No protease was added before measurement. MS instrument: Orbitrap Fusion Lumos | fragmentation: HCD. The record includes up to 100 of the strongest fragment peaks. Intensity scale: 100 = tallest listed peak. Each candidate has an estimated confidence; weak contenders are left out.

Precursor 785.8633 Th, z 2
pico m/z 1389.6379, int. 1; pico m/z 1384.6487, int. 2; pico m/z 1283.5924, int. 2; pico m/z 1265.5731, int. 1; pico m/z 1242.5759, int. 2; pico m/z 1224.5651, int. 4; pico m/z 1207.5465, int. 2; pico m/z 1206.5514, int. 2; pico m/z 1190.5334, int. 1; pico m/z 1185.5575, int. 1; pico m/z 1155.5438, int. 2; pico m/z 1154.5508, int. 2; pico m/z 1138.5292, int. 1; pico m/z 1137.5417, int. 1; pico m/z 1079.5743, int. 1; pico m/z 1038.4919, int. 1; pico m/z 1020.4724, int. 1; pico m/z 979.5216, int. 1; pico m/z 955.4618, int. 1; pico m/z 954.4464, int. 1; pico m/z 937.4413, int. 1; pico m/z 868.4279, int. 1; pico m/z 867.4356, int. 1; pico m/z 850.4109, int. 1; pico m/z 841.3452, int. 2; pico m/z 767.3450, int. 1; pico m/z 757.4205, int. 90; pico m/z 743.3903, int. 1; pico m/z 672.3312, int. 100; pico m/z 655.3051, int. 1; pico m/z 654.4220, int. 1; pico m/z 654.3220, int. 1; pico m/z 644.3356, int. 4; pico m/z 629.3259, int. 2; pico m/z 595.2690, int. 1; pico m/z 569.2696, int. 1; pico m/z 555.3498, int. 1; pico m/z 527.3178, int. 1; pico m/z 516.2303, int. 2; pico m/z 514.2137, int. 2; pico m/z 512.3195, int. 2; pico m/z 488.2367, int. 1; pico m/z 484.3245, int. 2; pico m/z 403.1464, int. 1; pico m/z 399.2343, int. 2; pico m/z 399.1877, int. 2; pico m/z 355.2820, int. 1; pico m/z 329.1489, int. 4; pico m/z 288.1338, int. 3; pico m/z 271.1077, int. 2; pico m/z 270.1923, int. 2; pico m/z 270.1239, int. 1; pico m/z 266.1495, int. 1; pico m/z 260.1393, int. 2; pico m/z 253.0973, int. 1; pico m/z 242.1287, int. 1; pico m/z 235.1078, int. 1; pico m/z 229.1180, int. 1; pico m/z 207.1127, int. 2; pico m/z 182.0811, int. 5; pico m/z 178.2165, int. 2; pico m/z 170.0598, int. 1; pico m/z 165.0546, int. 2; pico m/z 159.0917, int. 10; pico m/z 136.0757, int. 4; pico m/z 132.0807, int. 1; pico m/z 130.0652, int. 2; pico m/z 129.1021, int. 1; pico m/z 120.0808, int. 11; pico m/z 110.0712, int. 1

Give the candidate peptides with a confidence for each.
WTESLLHSNSSFY 0.99

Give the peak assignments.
[(110.07, "immonium H"), (120.08, "immonium F"), (136.08, "immonium Y"), (159.09, "immonium W"), (182.08, "y1"), (260.14, "a2"), (270.12, "b2-H2O"), (288.13, "b2"), (329.15, "y2"), (569.27, "b10-H2O²⁺"), (841.35, "y7"), (867.44, "b7"), (1137.54, "b10-H2O"), (1138.53, "b10-NH3"), (1154.55, "y10"), (1155.54, "b10"), (1224.57, "b11-H2O"), (1242.58, "b11"), (1265.57, "y11-H2O"), (1283.59, "y11"), (1384.65, "y12"), (1389.64, "b12")]

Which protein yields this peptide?
Little elongation complex subunit 2 (ICE2, Q659A1), residues 795 to 807.

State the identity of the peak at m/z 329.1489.
At m/z 329.1489 the ion is y2, which denotes the last 2 residues (FY), charge 1+.